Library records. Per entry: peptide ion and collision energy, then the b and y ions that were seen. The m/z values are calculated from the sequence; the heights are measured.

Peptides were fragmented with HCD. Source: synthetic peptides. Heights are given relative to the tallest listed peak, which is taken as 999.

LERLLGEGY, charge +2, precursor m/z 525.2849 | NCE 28
182.0812[649] [y1],
239.1026[999] [y2],
243.1339[60] [b2],
368.1452[30] [y3],
399.2350[100] [b3],
406.2372[40] [b7 2+],
425.1667[90] [y4],
434.7480[60] [b8 2+],
512.3191[120] [b4],
538.2507[40] [y5],
625.4032[619] [b5],
651.3348[20] [y6],
682.4246[220] [b6],
807.4359[170] [y7],
811.4672[999] [b7],
868.4887[639] [b8],
936.4785[100] [y8]

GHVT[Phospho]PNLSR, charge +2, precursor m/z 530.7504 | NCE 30
175.1190[110] [y1],
195.0876[999] [b2],
262.1510[30] [y2],
293.6690[10] [y5 2+],
294.1561[290] [b3],
375.2350[20] [y3],
475.1701[120] [b4],
489.2780[40] [y4],
502.2397[140] [y8 2+],
586.3307[989] [y5],
767.3447[90] [y6],
866.4131[230] [y7]

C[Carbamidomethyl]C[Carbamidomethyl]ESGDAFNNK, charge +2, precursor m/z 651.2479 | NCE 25
147.1128[70] [y1],
261.1557[160] [y2],
321.0686[649] [b2],
375.1987[280] [y3],
450.1112[440] [b3],
522.2671[220] [y4],
537.1432[190] [b4],
571.2325[190] [y10 2+],
593.3042[300] [y5],
594.1647[40] [b5],
708.3311[120] [y6],
709.1916[160] [b6],
765.3526[470] [y7],
780.2287[100] [b7],
852.3846[879] [y8],
927.2971[100] [b8],
981.4272[999] [y9],
1041.3401[60] [b9],
1141.4579[120] [y10],
1155.3829[20] [b10]

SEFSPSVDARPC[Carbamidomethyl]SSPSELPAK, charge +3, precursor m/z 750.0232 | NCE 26
147.1128[10] [y1],
217.0819[350] [b2],
315.2027[100] [y3],
364.1503[120] [b3],
428.2867[30] [y4],
451.1823[100] [b4],
700.3536[110] [y13 2+],
757.8670[80] [y14 2+],
807.4012[50] [y15 2+],
850.9172[100] [y16 2+],
899.4436[999] [y17 2+],
942.9597[410] [y18 2+],
1016.4938[360] [y19 2+],
1172.5616[10] [y11]

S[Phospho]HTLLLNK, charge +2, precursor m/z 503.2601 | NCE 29
147.1128[999] [y1],
244.1656[140] [y4 2+],
261.1557[859] [y2],
305.0645[300] [b2],
374.2398[300] [y3],
406.1122[140] [b3],
419.7609[100] [y7 2+],
487.3239[250] [y4],
519.1963[180] [b4],
600.4079[320] [y5],
632.2803[390] [b5],
701.4556[639] [y6]

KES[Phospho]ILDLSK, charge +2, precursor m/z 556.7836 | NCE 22
147.1128[380] [y1],
234.1448[450] [y2],
258.1448[230] [b2],
347.2289[999] [y3],
425.1432[170] [b3],
462.2558[310] [y4],
538.2272[50] [b4],
575.3399[280] [y5],
651.3113[150] [b5],
688.4240[330] [y6],
766.3383[639] [b6],
855.4223[240] [y7],
879.4223[190] [b7],
966.4543[220] [b8],
984.4649[280] [y8]

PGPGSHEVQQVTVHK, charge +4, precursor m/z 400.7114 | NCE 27
147.1128[70] [y1],
155.0815[170] [b2],
242.6475[70] [y4 2+],
267.1270[50] [b6 2+],
284.1717[430] [y2],
309.1557[20] [b4],
331.6483[240] [b7 2+],
381.1825[390] [b8 2+],
383.2401[190] [y3],
445.2118[789] [b9 2+],
482.5880[50] [y13 3+],
484.2878[999] [y4],
501.5952[40] [y14 3+],
509.2411[350] [b10 2+],
533.2466[50] [b6],
558.7753[20] [b11 2+],
583.3562[220] [y5],
662.2892[80] [b7],
674.8521[40] [y12 2+],
711.4148[50] [y6],
761.3577[150] [b8],
889.4163[120] [b9]

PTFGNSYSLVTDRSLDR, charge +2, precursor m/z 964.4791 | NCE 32
175.1190[999] [y1],
199.1077[140] [b2],
290.1459[50] [y2],
346.1761[30] [b3],
403.1976[30] [b4],
490.2620[130] [y4],
517.2405[70] [b5],
604.2725[50] [b6],
646.3631[220] [y5],
662.8464[30] [y11 2+],
706.3624[80] [y12 2+],
761.3900[20] [y6],
763.3839[40] [y13 2+],
767.3359[20] [b7],
791.8947[50] [y14 2+],
854.3679[30] [b8],
862.4377[30] [y7],
865.4288[150] [y15 2+],
877.4232[70] [b16 2+],
915.9527[110] [y16 2+],
961.5061[30] [y8],
967.4520[30] [b9],
1066.5204[40] [b10],
1161.6222[30] [y10],
1282.5950[80] [b12],
1438.6962[30] [b13],
1525.7281[20] [b14],
1638.8123[20] [b15],
1753.8391[310] [b16]

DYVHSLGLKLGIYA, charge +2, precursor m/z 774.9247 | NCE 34
253.1183[999] [y2],
279.0975[849] [b2],
378.1660[110] [b3],
507.2744[30] [b9 2+],
515.2249[669] [b4],
536.3079[70] [y5],
563.8164[100] [b10 2+],
586.3453[619] [y11 2+],
592.3271[380] [b11 2+],
602.2569[509] [b5],
635.8795[50] [y12 2+],
648.8691[60] [b12 2+],
664.4028[240] [y6],
715.3409[170] [b6],
730.4008[40] [b13 2+],
772.3624[490] [b7],
777.4869[50] [y7],
834.5084[210] [y8],
885.4465[460] [b8],
947.5924[170] [y9],
1013.5414[110] [b9],
1034.6245[320] [y10],
1126.6255[50] [b10],
1171.6833[190] [y11],
1183.6470[150] [b11],
1296.7311[60] [b12]

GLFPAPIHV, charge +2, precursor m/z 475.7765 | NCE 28
171.1128[160] [b2],
255.1452[260] [y2],
317.1896[799] [y6 2+],
318.1812[90] [b3],
368.2292[20] [y3],
390.7238[310] [y7 2+],
447.2658[30] [y8 2+],
465.2820[539] [y4],
536.3191[200] [y5],
633.3719[999] [y6],
696.4079[10] [b7],
780.4403[100] [y7]

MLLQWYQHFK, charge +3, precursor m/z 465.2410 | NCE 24
147.1128[70] [y1],
245.1318[300] [b2],
294.1812[110] [y2],
358.2159[40] [b3],
361.6847[20] [y5 2+],
431.2401[100] [y3],
454.7243[100] [y6 2+],
486.2745[20] [b4],
518.7536[270] [y7 2+],
559.2987[120] [y4],
575.2957[999] [y8 2+],
631.8376[719] [y9 2+],
672.3538[20] [b5],
722.3621[280] [y5],
908.4413[579] [y6],
1036.4999[120] [y7]

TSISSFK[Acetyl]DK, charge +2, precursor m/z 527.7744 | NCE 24
147.1128[20] [y1],
189.0870[330] [b2],
262.1397[30] [y2],
302.1711[60] [b3],
389.2031[60] [b4],
432.2453[50] [y3],
433.7346[230] [y7 2+],
477.2505[30] [y8 2+],
579.3137[100] [y4],
666.3457[260] [y5],
753.3777[999] [y6],
866.4618[460] [y7],
953.4938[70] [y8]

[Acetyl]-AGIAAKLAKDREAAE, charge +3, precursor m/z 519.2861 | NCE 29
148.0604[70] [y1],
171.0764[30] [b2],
219.0975[10] [y2],
284.1605[100] [b3],
355.1976[40] [b4],
409.7038[10] [y7 2+],
501.7644[30] [y9 2+],
565.8118[80] [y10 2+],
575.2784[30] [y5],
601.3304[180] [y11 2+],
636.8489[999] [y12 2+],
667.4138[10] [b7],
669.3804[30] [b13 2+],
690.3053[70] [y6],
693.3910[70] [y13 2+],
704.8990[80] [b14 2+],
721.9017[599] [y14 2+],
818.4003[50] [y7],
889.4374[90] [y8],
1002.5214[70] [y9]